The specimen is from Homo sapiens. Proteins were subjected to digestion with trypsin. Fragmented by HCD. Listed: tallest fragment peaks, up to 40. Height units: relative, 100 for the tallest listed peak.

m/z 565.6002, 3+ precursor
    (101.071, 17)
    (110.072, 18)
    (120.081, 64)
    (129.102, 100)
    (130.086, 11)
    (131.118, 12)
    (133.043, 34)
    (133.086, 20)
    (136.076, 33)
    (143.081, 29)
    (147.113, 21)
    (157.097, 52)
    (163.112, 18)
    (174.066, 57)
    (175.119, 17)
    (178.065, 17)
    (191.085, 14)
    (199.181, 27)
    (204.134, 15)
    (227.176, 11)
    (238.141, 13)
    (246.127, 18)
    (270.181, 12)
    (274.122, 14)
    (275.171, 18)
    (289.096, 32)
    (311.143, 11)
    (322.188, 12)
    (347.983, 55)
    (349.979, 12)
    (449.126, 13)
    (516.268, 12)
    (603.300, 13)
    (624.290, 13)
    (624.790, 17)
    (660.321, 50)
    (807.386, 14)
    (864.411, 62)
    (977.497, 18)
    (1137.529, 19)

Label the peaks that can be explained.
ion	m/z
y1 +R	175.119
y2 +F	322.188
y4 +GH	516.268
y5 +S	603.300
y6 +G	660.321
y7 +F	807.386
y8 +G	864.411
y9 +L	977.497
y10 +C(cam)	1137.529
b1 +(carb)-L	157.097
b2 +L	270.181
y11-H2O 2+	624.290
a1	129.102
LC(cam)-CO internal	246.127
LC(cam) internal	274.122
C(cam)Q internal	289.096
C(cam)QC(cam) internal	449.126
immonium Q	101.071
immonium H	110.072
immonium F	120.081
immonium C(cam)	133.043
y11-H2O 2+ 13C	624.790

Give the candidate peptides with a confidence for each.
(carb)-LLC(cam)QC(cam)LGFGSGHFR
Estimated confidence: secure, 99%

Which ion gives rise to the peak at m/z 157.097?
The peak at m/z 157.097 is the ion b1, which here means the first residue (L), charge 1+.

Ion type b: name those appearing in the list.
b1 and b2.

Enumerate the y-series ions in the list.
y1, y2, y4, y5, y6, y7, y8, y9 and y10.